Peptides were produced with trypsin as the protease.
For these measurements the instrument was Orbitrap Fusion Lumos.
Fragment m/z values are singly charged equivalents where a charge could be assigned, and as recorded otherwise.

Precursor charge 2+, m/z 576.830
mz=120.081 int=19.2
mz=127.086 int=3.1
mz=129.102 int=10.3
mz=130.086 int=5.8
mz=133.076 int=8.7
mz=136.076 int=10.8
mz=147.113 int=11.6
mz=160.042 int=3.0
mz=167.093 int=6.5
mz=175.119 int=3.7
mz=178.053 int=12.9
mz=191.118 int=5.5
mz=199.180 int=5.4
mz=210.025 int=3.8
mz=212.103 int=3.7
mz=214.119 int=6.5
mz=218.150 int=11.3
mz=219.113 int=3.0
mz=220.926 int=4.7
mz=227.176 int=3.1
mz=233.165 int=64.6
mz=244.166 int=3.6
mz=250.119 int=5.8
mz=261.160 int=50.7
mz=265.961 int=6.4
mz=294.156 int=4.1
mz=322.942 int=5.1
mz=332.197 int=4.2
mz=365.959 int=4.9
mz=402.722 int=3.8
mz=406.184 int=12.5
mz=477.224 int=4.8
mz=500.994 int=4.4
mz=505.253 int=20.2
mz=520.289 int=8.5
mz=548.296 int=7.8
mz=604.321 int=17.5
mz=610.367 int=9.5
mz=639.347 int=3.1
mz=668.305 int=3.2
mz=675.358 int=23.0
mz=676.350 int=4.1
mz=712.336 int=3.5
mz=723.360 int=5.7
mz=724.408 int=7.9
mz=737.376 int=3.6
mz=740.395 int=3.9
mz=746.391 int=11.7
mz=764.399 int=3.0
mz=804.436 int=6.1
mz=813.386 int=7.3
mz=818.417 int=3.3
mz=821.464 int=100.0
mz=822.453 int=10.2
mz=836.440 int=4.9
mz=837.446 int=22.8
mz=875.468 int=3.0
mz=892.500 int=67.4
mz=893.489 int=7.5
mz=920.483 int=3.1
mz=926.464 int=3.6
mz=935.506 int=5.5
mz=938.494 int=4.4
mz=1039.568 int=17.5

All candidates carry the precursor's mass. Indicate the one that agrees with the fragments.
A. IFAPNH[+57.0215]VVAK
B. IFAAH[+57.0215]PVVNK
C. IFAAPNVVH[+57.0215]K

Answer: A, IFAPNH[+57.0215]VVAK. b and y ions matched in the spectrum: 13 for A, 7 for B and 7 for C.

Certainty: good
Assignments: 147.113: y(1) | 218.150: y(2) | 610.367: y(5) | 724.408: y(6) | 821.464: y(7) | 892.500: y(8) | 1039.568: y(9) | 520.289: y(9) 2+ | 261.160: b(2) | 332.197: b(3) | 737.376: b(6) | 836.440: b(7) | 935.506: b(8) | 129.102: y(1)-H2O | 130.086: y(1)-NH3 | 804.436: y(7)-NH3 | 402.722: y(7)-NH3 2+ | 875.468: y(8)-NH3 | 233.165: a(2) | 191.118: internal-FA-CO | 212.103: internal-PN | 219.113: internal-FA | 294.156: internal-H[+57.0215]V | 406.184: internal-PNH[+57.0215] | 477.224: internal-APNH[+57.0215] | 505.253: internal-PNH[+57.0215]V | 604.321: internal-PNH[+57.0215]VV | 675.358: internal-PNH[+57.0215]VVA | 120.081: imm. F